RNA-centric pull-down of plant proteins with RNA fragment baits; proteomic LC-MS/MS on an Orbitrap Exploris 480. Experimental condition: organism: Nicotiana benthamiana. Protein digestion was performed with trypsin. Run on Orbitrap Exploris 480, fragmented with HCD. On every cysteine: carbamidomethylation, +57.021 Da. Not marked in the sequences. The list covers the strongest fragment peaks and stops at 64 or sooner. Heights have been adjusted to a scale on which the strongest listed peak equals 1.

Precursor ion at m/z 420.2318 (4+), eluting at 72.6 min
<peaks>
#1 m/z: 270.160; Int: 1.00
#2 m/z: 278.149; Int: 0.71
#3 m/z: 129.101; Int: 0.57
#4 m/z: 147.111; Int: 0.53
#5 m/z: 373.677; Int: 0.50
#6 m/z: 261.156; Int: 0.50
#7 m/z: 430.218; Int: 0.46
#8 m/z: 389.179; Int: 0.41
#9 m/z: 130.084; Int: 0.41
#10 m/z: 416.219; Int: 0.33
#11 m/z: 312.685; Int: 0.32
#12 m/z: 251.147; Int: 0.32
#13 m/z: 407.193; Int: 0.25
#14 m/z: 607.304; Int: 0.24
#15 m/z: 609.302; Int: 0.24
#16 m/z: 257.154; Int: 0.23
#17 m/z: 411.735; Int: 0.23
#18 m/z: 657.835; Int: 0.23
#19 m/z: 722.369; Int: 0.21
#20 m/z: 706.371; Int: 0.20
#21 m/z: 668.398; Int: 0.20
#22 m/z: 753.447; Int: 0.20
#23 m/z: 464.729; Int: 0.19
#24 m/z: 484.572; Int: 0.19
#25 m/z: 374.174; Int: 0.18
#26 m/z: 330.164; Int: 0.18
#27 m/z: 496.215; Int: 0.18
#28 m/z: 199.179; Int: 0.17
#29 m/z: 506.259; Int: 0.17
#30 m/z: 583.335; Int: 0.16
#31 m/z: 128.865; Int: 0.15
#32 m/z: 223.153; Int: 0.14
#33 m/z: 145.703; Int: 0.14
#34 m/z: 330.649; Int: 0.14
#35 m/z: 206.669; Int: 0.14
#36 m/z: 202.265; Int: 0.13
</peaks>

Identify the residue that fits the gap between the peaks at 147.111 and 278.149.
The two peaks differ by 131.038; this matches methionine (M), residue mass 131.040.

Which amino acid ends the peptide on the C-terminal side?
Lysine [K].

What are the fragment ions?
y1-H2O = 129.101, y1-NH3 = 130.084, y1 = 147.111, a2 = 199.179, y2 = 278.149, int(TVE) = 330.164, y3-H2O = 389.179, y3 = 407.193, b8^2 = 430.218, y13^3 = 484.572, y4 = 506.259, y5 = 607.304, y12^2 = 657.835, y6 = 706.371, b7 = 722.369

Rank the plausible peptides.
LLHEATGHIVTVEMK
Reliability: confident